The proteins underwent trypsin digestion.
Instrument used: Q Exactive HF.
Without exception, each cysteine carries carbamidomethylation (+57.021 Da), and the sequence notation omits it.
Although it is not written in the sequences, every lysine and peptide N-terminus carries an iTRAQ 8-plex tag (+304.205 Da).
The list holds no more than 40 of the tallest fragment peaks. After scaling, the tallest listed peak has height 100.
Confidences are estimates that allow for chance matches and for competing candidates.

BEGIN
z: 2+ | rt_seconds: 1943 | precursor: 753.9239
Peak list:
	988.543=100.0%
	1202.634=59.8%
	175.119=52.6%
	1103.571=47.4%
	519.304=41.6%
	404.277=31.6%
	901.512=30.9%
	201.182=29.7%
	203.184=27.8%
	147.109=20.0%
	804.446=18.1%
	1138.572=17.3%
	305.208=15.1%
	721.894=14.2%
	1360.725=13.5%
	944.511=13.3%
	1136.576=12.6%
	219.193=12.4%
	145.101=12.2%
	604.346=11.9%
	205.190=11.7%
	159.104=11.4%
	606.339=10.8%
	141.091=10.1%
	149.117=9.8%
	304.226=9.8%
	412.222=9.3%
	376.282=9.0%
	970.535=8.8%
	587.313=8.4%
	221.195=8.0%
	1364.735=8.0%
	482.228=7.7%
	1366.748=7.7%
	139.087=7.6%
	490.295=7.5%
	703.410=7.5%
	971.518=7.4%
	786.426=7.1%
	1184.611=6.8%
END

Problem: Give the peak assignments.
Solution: y1+ (175.119); y4+ (490.295); y5+ (604.346); y6+ (703.410); y8+ (901.512); y9+ (988.543); y10+ (1103.571); b1+ (404.277); b2+ (519.304); b3+ (606.339); b5+ (804.446); y5-NH3+ (587.313); y9-H2O+ (970.535); y9-NH3+ (971.518); b5-H2O+ (786.426); b9-NH3+ (1202.634); a1+ (376.282); int(PTVN) (412.222)

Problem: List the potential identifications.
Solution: {"VDSPTVNTTLR": "secure, 99%"}

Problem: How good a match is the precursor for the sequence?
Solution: The error is -1.6 ppm, given a calculated m/z of 753.9251.